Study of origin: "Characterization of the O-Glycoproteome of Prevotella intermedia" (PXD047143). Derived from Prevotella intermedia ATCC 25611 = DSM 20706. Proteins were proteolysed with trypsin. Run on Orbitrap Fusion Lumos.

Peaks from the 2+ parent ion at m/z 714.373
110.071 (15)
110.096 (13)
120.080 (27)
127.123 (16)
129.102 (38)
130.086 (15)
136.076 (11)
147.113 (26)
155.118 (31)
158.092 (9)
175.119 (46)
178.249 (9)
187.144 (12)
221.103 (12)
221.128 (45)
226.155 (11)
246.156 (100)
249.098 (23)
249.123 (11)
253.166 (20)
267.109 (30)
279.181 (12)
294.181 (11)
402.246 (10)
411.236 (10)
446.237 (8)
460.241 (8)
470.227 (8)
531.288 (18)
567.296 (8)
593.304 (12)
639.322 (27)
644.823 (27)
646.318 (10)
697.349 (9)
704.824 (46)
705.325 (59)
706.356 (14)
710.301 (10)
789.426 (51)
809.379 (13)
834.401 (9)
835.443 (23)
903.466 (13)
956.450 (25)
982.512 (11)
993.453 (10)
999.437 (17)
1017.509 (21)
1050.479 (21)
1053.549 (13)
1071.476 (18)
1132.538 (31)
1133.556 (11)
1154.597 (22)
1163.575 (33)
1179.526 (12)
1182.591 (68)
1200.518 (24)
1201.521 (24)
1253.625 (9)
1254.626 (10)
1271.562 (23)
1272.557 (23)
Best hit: [Delta:H(2)C(2)]-LRDNNPVFAEAR
Reliability: 80%
Observed mass: 1426.731 Da
Peak annotations: y2 246.156; b10 1182.591; y7 789.426; y1 175.119; y10 1132.538; y11 2+ 644.823; imm F 120.080; b5 639.322; b7 835.443; a10 1154.597; y9 1017.509; b9 1053.549; y8 903.466; y5 593.304; b2-NH3 279.181; b8 982.512; b11 isotope 1254.626; b3 411.236; b11 1253.625; y1-NH3 158.092; y4 446.237